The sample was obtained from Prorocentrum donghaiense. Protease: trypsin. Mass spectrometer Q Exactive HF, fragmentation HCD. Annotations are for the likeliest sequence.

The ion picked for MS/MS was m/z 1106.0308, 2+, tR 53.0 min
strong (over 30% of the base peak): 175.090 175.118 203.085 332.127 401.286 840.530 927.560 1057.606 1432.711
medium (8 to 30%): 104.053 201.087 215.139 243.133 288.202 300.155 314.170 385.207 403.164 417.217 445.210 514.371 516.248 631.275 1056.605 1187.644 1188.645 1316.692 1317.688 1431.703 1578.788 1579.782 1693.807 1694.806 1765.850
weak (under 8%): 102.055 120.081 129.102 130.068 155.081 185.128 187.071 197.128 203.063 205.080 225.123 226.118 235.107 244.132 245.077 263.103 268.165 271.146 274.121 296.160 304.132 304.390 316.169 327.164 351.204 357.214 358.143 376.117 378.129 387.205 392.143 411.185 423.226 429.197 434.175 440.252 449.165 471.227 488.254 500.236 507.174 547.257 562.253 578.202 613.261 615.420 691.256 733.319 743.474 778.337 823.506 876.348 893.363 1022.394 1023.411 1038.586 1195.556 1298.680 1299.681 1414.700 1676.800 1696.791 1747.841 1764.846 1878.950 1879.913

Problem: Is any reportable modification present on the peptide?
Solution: Yes. To be listed: oxidation on M1.

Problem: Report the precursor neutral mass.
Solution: Result 2210.047 Da; calc: (m/z − 1.00728) × 2.

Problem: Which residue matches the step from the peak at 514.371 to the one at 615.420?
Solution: The two peaks differ by 101.049; this matches threonine (T), residue mass 101.048.

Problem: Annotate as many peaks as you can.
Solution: 175.12 y1 +R; 288.20 y2 +L; 401.29 y3 +L; 514.37 y4 +I; 615.42 y5 +T; 743.47 y6 +Q; 840.53 y7 +P; 927.56 y8 +S; 1056.61 y9 +E; 1187.64 y10 +M; 1316.69 y11 +E; 1431.70 y12 +D; 1578.79 y13 +F; 1693.81 y14 +D; 823.51 y7-NH3; 1038.59 y9-H2O; 1298.68 y11-H2O; 1414.70 y12-NH3; 155.08 b2-CH4SO; 296.16 internal AEL-H2O; 300.16 internal ELG; 314.17 internal AEL; 327.16 internal PQT; 376.12 internal DEM; 378.13 internal DFD; 392.14 internal FDE; 440.25 internal PQTI; 507.17 internal DFDE; 102.06 E immonium; 104.05 M immonium; 120.08 F immonium; 1057.61 y9 M+1; 1188.65 y10 M+1; 1317.69 y11 M+1; 1432.71 y12 M+1

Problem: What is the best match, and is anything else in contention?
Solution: M(ox)AELGDFDEMESPQTILLR
P(correct): 0.90

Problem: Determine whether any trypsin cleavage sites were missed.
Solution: Missed sites: 0.

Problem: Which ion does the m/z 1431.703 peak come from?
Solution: m/z 1431.703 = y12; the last 12 residues (DEMESPQTILLR), charge 1+.